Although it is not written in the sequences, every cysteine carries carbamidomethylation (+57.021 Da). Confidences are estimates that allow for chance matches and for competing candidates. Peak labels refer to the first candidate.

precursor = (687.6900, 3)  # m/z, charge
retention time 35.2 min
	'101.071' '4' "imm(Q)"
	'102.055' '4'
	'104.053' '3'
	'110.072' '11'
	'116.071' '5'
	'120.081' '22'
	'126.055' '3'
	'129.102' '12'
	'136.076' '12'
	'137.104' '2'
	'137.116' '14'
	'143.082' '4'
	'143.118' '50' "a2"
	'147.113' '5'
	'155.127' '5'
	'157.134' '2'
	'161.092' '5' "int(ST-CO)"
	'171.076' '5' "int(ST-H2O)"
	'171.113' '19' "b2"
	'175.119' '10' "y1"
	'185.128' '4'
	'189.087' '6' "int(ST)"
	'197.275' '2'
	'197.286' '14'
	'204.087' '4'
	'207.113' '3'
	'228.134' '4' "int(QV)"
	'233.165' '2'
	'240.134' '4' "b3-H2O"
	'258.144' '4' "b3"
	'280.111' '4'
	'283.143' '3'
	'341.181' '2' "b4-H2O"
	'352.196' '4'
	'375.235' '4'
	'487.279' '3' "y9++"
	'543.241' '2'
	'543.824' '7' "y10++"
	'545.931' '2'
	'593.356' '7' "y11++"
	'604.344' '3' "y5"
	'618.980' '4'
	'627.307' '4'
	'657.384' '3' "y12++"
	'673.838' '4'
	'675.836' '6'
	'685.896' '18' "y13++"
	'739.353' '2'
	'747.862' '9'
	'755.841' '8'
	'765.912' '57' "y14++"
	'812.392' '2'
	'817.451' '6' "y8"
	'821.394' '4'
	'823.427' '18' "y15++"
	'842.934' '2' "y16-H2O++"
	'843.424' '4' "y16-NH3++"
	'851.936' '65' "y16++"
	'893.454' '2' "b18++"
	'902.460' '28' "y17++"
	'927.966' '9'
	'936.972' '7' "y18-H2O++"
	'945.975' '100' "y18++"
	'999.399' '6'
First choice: AVSTGDCGQVLRGGVIQSTR
Confidence in the match: 99%
Alternative assignments: none
Mods: only the fixed ones
Theoretical neutral mass: 2060.0433 Da
Cleavages seen: 14 of 19
Protein: Mitotic deacetylase-associated SANT domain protein (MIDEAS, Q6PJG2)
Location: 436-455
Organism: Homo sapiens
Measured neutral mass: 2060.048 Da

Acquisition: The biological source of the sample is Homo sapiens. Conditions of this sample: strain: HEK293; material: cells; extract: total proteome; method: SILAC labelling; fraction: 04. Proteins were subjected to digestion with trypsin. Which fragmentation method? HCD.